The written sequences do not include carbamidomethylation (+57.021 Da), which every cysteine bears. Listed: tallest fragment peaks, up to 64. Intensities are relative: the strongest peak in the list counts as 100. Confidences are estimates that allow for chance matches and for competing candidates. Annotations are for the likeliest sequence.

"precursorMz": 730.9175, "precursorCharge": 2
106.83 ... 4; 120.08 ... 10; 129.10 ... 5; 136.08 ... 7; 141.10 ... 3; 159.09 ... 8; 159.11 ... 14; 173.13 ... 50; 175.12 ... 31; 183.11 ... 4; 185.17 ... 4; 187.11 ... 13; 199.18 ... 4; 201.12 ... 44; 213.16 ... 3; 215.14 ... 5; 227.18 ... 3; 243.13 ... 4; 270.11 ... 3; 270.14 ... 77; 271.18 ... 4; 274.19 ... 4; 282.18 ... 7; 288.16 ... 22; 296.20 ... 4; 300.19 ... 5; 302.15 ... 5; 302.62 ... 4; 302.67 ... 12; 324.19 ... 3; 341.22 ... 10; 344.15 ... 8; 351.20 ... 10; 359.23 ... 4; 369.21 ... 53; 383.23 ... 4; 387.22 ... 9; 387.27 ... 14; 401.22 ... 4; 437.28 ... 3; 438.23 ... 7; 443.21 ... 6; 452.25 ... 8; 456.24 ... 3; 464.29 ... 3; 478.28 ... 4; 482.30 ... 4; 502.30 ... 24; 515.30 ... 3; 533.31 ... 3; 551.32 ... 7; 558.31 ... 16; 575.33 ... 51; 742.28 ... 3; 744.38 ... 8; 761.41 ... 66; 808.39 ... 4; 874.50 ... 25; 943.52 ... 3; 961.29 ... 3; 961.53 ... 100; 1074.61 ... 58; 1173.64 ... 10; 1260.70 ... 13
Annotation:
120.08  imm F
159.09  imm W
159.11  int. SV-CO
173.13  a2
175.12  y1
183.11  b2-H2O
185.17  int. VI-CO
187.11  int. SV
201.12  b2
213.16  int. VI
270.14  b3-H2O
274.19  y2
282.18  int. LSV-H2O
288.16  b3
300.19  int. LSV
302.15  int. PGF
359.23  a4
369.21  b4-H2O
387.22  b4
401.22  int. PGFV
478.28  y4
482.30  b5-H2O
558.31  y5-NH3
575.33  y5
744.38  y6-NH3
761.41  y6
874.50  y7
943.52  y8-H2O
961.53  y8
1074.61  y9
1260.70  y11
Ranking: {"SLSVISIWPGFVR": "confident"}
Modified residues: none; Calculated monoisotopic mass: 1459.8187 Da; Cleavages seen: 10 of 12; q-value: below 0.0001; Protein: Dehydrogenase:reductase SDR family (EmuJ_000410100, A0A068XWW4); Position in protein: 289-301; Protein's organism: Echinococcus multilocularis; Residues whose order the peaks leave open: S1-L2, G10-F11

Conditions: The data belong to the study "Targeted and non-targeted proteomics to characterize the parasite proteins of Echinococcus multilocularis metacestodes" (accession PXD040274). The sample is from Echinococcus multilocularis. Vesicle tissue lysed in 8 M urea, reduced, alkylated, short SDS-PAGE, lane cut into five slices, in-gel trypsin digestion; nanoLC C18 40-min gradient on Q Exactive, data-dependent top-10 label-free acquisition. Protease used: trypsin. Ions fragmented via HCD.